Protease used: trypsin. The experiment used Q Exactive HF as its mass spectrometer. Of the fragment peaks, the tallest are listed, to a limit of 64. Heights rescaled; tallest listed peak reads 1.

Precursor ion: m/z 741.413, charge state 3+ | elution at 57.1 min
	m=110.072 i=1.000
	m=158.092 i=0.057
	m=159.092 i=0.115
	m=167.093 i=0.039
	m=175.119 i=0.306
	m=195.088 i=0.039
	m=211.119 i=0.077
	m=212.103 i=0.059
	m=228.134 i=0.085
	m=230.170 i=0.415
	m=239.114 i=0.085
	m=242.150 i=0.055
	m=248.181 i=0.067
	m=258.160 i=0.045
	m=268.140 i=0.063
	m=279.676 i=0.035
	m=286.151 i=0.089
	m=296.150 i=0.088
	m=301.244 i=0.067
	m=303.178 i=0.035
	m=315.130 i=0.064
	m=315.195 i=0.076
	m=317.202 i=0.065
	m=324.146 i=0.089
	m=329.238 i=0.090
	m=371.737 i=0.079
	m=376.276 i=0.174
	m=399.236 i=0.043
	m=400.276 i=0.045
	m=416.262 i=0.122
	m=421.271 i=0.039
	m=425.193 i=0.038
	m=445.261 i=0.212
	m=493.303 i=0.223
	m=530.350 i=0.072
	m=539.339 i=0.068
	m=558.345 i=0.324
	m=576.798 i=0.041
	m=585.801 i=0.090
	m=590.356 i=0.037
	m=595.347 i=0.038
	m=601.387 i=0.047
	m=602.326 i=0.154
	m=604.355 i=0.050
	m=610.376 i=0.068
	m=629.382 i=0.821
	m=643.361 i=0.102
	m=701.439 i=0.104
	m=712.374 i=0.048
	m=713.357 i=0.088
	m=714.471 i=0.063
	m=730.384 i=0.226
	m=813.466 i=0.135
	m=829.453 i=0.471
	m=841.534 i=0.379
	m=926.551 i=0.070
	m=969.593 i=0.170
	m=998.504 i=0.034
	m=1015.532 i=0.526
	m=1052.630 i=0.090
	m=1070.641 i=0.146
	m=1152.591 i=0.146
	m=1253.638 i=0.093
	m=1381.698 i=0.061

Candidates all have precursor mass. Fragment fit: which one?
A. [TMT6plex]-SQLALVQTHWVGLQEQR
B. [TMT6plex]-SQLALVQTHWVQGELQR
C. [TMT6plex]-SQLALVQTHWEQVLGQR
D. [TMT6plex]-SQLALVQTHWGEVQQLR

Select B ([TMT6plex]-SQLALVQTHWVQGELQR). Count of matched b and y ions: 17 for A, 19 for B, 16 for C and 16 for D.

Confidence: near certain
Fragment assignments:
110.072: immonium H
158.092: y1-NH3
159.092: immonium W
175.119: y1
211.119: internal TH-CO
228.134: internal VQ
230.170: tag ion
239.114: internal TH
242.150: internal QL
286.151: y2-NH3
296.150: internal HW-CO
303.178: y2
315.130: internal QGE
317.202: b1
324.146: internal HW
399.236: y3-NH3
416.262: y3
425.193: internal THW
445.261: b2
530.350: a3
558.345: b3
576.798: y9 2+
595.347: b9-H2O 2+
601.387: a4
602.326: y5
604.355: b9 2+
629.382: b4
712.374: y6-H2O
713.357: y6-NH3
730.384: y6
829.453: y7
841.534: b6
969.593: b7
998.504: y8-NH3
1015.532: y8
1052.630: b8-H2O
1070.641: b8
1152.591: y9
1253.638: y10
1381.698: y11
Likely also present: [TMT6plex]-VAQDLGIPVDQRPIDK[TMT6plex], 3+, precursor 741.44. Ions: y1 376.276, b2 400.276, b4 643.361, y4 701.439, b6 813.466, b7 926.551